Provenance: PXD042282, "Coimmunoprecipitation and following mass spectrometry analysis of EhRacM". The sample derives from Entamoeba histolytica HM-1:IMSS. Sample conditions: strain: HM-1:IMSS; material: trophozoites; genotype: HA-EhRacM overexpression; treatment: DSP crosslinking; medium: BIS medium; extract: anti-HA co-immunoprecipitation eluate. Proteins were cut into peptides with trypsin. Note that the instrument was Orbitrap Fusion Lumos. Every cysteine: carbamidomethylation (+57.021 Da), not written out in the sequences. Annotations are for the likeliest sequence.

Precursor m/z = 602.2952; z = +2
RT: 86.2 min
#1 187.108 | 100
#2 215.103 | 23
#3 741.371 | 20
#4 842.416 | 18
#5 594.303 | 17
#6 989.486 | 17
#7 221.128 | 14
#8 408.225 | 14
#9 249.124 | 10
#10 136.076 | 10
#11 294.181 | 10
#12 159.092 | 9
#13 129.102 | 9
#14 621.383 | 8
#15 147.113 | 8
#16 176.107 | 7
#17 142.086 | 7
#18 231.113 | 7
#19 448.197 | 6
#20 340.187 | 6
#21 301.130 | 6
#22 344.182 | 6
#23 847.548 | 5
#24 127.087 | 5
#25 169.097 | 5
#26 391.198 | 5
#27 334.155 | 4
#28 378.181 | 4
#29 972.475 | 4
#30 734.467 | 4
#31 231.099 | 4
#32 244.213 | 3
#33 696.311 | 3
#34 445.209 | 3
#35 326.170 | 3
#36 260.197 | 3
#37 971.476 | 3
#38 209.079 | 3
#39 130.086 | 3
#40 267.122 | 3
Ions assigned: y1 at 147.11, y2 at 294.18, y3 at 408.23, y4 at 594.30, y5 at 741.37, y6 at 842.42, y7 at 989.49, b2 at 215.10, y1-H2O at 129.10, y1-NH3 at 130.09, y3-NH3 at 391.20, y7-H2O at 971.48, b4-H2O at 445.21, a2 at 187.11, FT-CO internal at 221.13, FT-H2O internal at 231.11, FT internal at 249.12, WN internal at 301.13, FW internal at 334.16, FWN internal at 448.20, imm(W) at 159.09
Best hit: DVFTFWNFK
Estimated probability: 99%
Error: -0.2 ppm | Intensity explained: 77% | Cleavages seen: 7 of 8 | Source protein: Transmembrane protein (EHI_153730, C4LSF3) | Position in protein: 328-336 | Species: Entamoeba histolytica | Precursor neutral mass: 1202.576 Da